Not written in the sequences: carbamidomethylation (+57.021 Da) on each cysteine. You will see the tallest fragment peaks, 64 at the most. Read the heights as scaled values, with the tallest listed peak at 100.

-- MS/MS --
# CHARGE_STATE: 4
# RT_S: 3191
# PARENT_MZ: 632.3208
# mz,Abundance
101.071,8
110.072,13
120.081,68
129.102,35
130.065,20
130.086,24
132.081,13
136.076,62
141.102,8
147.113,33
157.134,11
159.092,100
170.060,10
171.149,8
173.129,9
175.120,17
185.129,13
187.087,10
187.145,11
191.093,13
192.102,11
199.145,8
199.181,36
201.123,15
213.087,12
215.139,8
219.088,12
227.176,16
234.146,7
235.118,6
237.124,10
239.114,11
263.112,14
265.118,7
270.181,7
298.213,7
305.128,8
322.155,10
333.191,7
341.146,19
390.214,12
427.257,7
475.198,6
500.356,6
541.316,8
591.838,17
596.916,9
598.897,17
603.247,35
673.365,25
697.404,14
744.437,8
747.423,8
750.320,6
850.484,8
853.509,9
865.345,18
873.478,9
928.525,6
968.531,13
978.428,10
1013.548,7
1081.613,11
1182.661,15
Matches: {"[Acetyl]-THPDQFNLWYTLDRPPIGWK": "good, 90%"}
Mods: acetylation on the N-terminus; Elemental formula: C120H168N30O31; Source protein: NADH-cytochrome b5 reductase 2 (CYB5R2, Q6BCY4); Precursor neutral mass: 2525.254 Da
Identified fragments: immonium Q 101.071, immonium H 110.072, immonium F 120.081, y1-H2O 129.102, y1-NH3 130.086, immonium Y 136.076, y1 147.113, immonium W 159.092, internal TL-CO 187.145, internal PD 213.087, internal TL 215.139, internal HP 235.118, internal YT-CO 237.124, b2-H2O 263.112, internal YT 265.118, y2 333.191, internal PDQ 341.146, y3 390.214, y7++ 427.257, b4-H2O 475.198, y9++ 541.316, y10++ 591.838, b5-H2O 603.247, y11++ 673.365, y6 697.404, b6-H2O 750.320, y7 853.509, b7-NH3 865.345, y8 968.531, b8-NH3 978.428, y9 1081.613, y10 1182.661

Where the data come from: The biological material was derived from Homo sapiens. Sample details: material: ejaculated spermatozoa. The protease used was trypsin. Acquired with HCD fragmentation.